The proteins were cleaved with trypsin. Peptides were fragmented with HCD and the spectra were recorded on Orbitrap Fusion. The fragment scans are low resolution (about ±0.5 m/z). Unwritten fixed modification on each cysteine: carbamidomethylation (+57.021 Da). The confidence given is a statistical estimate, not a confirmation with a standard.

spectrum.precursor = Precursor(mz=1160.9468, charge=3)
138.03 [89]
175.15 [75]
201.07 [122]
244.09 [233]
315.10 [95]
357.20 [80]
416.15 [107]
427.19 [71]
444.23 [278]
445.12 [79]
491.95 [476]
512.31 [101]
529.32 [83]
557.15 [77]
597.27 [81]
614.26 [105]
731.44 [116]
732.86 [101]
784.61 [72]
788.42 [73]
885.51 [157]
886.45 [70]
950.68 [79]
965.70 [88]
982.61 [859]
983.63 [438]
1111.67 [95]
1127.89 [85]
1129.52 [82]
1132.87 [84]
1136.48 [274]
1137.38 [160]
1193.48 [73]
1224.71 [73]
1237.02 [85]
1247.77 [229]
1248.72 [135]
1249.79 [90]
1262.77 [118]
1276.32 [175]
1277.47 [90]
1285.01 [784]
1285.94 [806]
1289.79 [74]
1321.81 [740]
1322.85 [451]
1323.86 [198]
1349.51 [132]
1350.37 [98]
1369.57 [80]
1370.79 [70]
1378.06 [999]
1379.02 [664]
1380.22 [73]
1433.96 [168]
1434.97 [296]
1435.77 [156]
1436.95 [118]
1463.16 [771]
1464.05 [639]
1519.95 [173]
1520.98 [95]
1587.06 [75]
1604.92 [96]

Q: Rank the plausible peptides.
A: AENEIGIGEPSLPSRPVVAKDPIEPPGPPTNFR, probability 99%

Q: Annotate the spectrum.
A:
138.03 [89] none
175.15 [75] y1
201.07 [122] b2
244.09 [233] none
315.10 [95] b3
357.20 [80] none
416.15 [107] a4
427.19 [71] b4-17
444.23 [278] b4
445.12 [79] b4 iso1
491.95 [476] y9(2+)
512.31 [101] none
529.32 [83] a5
557.15 [77] b5
597.27 [81] b6-17
614.26 [105] b6
731.44 [116] y6
732.86 [101] none
784.61 [72] b8
788.42 [73] y7
885.51 [157] y8
886.45 [70] y8 iso1
950.68 [79] none
965.70 [88] none
982.61 [859] y9
983.63 [438] y9 iso1
1111.67 [95] y10
1127.89 [85] none
1129.52 [82] b22(2+)
1132.87 [84] none
1136.48 [274] y21(2+)
1137.38 [160] none
1193.48 [73] none
1224.71 [73] y11
1237.02 [85] none
1247.77 [229] none
1248.72 [135] none
1249.79 [90] none
1262.77 [118] none
1276.32 [175] none
1277.47 [90] none
1285.01 [784] y24(2+)
1285.94 [806] none
1289.79 [74] none
1321.81 [740] y12
1322.85 [451] y12 iso1
1323.86 [198] none
1349.51 [132] y25(2+)
1350.37 [98] none
1369.57 [80] none
1370.79 [70] none
1378.06 [999] y26(2+)
1379.02 [664] none
1380.22 [73] none
1433.96 [168] none
1434.97 [296] none
1435.77 [156] none
1436.95 [118] none
1463.16 [771] y28(2+)
1464.05 [639] none
1519.95 [173] none
1520.98 [95] none
1587.06 [75] none
1604.92 [96] none

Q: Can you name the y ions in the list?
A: y1, y6, y7, y8, y9, y10, y11, y12, y21, y24, y25, y26 and y28.

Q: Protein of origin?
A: Titin (TTN, Q8WZ42), residues 19399 to 19431.